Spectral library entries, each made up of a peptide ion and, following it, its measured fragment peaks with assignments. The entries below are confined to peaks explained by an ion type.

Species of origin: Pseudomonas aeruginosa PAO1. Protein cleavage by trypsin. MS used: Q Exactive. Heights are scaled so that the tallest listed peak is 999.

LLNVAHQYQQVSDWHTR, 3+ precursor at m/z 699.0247
m/z:159.092; rel:119; label:Imm-W
m/z:175.119; rel:639; label:y1
m/z:199.181; rel:945; label:a2
m/z:227.175; rel:445; label:b2
m/z:276.167; rel:204; label:y2
m/z:341.219; rel:90; label:b3
m/z:413.228; rel:104; label:y3
m/z:599.301; rel:561; label:y4
m/z:714.336; rel:258; label:y5
m/z:792.861; rel:86; label:y12++
m/z:801.363; rel:999; label:y6
m/z:828.383; rel:200; label:y13++
m/z:877.932; rel:113; label:y14++
m/z:900.433; rel:452; label:y7
m/z:926.443; rel:209; label:y15-NH3++
m/z:934.945; rel:431; label:y15++
m/z:939.507; rel:93; label:b8
m/z:991.500; rel:122; label:y16++
m/z:1028.495; rel:340; label:y8
m/z:1067.563; rel:213; label:b9
m/z:1195.615; rel:92; label:b10
m/z:1447.686; rel:87; label:y11
Reliability: 90%

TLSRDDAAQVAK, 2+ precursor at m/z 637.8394
m/z:101.071; rel:458; label:Imm-Q
m/z:129.102; rel:595; label:y1-H2O
m/z:130.087; rel:302; label:y1-NH3
m/z:147.113; rel:934; label:y1
m/z:187.144; rel:171; label:a2
m/z:200.140; rel:136; label:y2-H2O
m/z:215.139; rel:123; label:b2
m/z:218.150; rel:647; label:y2
m/z:299.173; rel:122; label:int. AQV
m/z:317.219; rel:142; label:y3
m/z:470.726; rel:127; label:b9-H2O++
m/z:479.737; rel:440; label:b9++
m/z:587.349; rel:121; label:y6
m/z:628.825; rel:105; label:parent-H2O++
m/z:688.330; rel:299; label:b6
m/z:702.385; rel:103; label:y7
m/z:830.398; rel:510; label:b8
m/z:958.461; rel:999; label:b9
m/z:1029.531; rel:365; label:a10
m/z:1057.523; rel:403; label:b10
m/z:1100.568; rel:164; label:a11
m/z:1128.563; rel:376; label:b11
Reliability: 99%

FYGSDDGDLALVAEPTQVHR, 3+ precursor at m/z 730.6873
m/z:171.113; rel:30; label:int. VA
m/z:173.092; rel:33; label:int. AE-CO
m/z:175.119; rel:127; label:y1
m/z:200.139; rel:30; label:int. QV-CO
m/z:201.087; rel:23; label:int. AE
m/z:213.159; rel:25; label:int. LV
m/z:227.102; rel:25; label:int. EP
m/z:228.132; rel:21; label:int. QV
m/z:283.144; rel:555; label:a2
m/z:311.139; rel:128; label:b2
m/z:312.177; rel:39; label:y2
m/z:318.093; rel:69; label:int. SDD
m/z:369.206; rel:140; label:y6++
m/z:411.245; rel:29; label:y3
m/z:424.721; rel:28; label:y7-H2O++
m/z:539.303; rel:36; label:y4
m/z:640.350; rel:40; label:y5
m/z:720.379; rel:36; label:y6-NH3
m/z:737.404; rel:999; label:y6
m/z:753.409; rel:23; label:y14++
m/z:857.292; rel:92; label:b8
m/z:866.450; rel:275; label:y7
m/z:919.474; rel:28; label:y8-H2O
m/z:937.484; rel:740; label:y8
m/z:940.463; rel:73; label:y18++
m/z:970.369; rel:29; label:b9
m/z:1023.404; rel:64; label:b10-H2O
m/z:1036.552; rel:349; label:y9
m/z:1041.410; rel:129; label:b10
m/z:1136.487; rel:30; label:b11-H2O
m/z:1149.635; rel:220; label:y10
m/z:1154.506; rel:78; label:b11
m/z:1220.671; rel:135; label:y11
Reliability: 99%

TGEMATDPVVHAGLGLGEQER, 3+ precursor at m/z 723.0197
m/z:159.076; rel:590; label:b2
m/z:175.119; rel:137; label:y1
m/z:288.119; rel:719; label:b3
m/z:419.158; rel:81; label:b4
m/z:583.801; rel:143; label:y11++
m/z:618.280; rel:124; label:y5
m/z:633.331; rel:115; label:y12++
m/z:731.395; rel:999; label:y14++
m/z:788.904; rel:122; label:y15++
m/z:789.408; rel:144; label:y15++ isotope
m/z:839.432; rel:272; label:y16++
m/z:874.948; rel:431; label:y17++
m/z:940.477; rel:361; label:y18++
m/z:958.500; rel:506; label:y9
m/z:1029.527; rel:628; label:y10
m/z:1166.604; rel:502; label:y11
m/z:1265.661; rel:145; label:y12
Reliability: 99%

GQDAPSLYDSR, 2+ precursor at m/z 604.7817
m/z:84.045; rel:30; label:Imm-Q-NH3
m/z:86.097; rel:33; label:Imm-L/I
m/z:136.075; rel:26; label:Imm-Y
m/z:169.061; rel:182; label:b2-NH3
m/z:175.119; rel:105; label:y1
m/z:186.088; rel:294; label:b2
m/z:262.151; rel:252; label:y2
m/z:284.089; rel:149; label:b3-NH3
m/z:301.115; rel:351; label:b3
m/z:344.158; rel:39; label:a4
m/z:355.126; rel:119; label:b4-NH3
m/z:372.151; rel:38; label:b4
m/z:419.209; rel:110; label:y7++
m/z:540.242; rel:92; label:y4
m/z:653.325; rel:35; label:y5
m/z:740.359; rel:126; label:y6
m/z:819.400; rel:34; label:y7-H2O
m/z:820.387; rel:29; label:y7-NH3
m/z:837.411; rel:999; label:y7
m/z:908.448; rel:186; label:y8
m/z:1023.475; rel:306; label:y9
Reliability: 99%